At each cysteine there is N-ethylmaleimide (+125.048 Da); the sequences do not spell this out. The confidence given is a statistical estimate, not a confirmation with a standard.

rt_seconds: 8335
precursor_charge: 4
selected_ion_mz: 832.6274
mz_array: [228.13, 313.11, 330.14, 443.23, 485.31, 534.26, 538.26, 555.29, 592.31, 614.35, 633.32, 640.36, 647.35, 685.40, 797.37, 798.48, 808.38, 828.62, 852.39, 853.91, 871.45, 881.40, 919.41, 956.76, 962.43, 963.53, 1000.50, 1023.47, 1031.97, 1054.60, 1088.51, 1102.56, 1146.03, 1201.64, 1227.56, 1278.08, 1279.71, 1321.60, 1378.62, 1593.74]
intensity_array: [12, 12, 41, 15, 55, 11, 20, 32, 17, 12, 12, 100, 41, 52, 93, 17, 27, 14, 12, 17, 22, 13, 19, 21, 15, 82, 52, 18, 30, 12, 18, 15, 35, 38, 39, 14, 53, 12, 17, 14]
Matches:
1. TNNLENSTYDLCQIPKDTESQSESDSKR 0.99
Modified residues: only the fixed ones
Intensity explained: 41%
Bond coverage: 13 of 27
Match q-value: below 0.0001
Taxon: Drosophila melanogaster
Neutral mass: 3326.480 Da
Stretches of unproven order: T1-N3, D10-L11, C12-Q13, P15-E19, S20-Q21, S22-E23, S24-R28
Fragment assignments:
int(NL)	228.13
b3-NH3	313.11
b3	330.14
b4	443.23
y5	592.31
y14 2+	797.37
y7	808.38
y21 3+	852.39
y15 2+	853.91
y22 3+	881.40
y23 3+	919.41
y24 3+	962.43
y9	1023.47
y17 2+	1031.97
y19 2+	1146.03
y20 2+	1227.56
y21 2+	1278.08
y22 2+	1321.60
y23 2+	1378.62
y14	1593.74

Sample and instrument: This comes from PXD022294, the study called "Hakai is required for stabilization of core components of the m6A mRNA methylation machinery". Taxon: Drosophila melanogaster. Sample details: strain: S2R+; material: cells; genotype: control knockdown (lacZ dsRNA). Enzymatic digestion was performed using trypsin. Run on Q Exactive Plus, fragmented with HCD.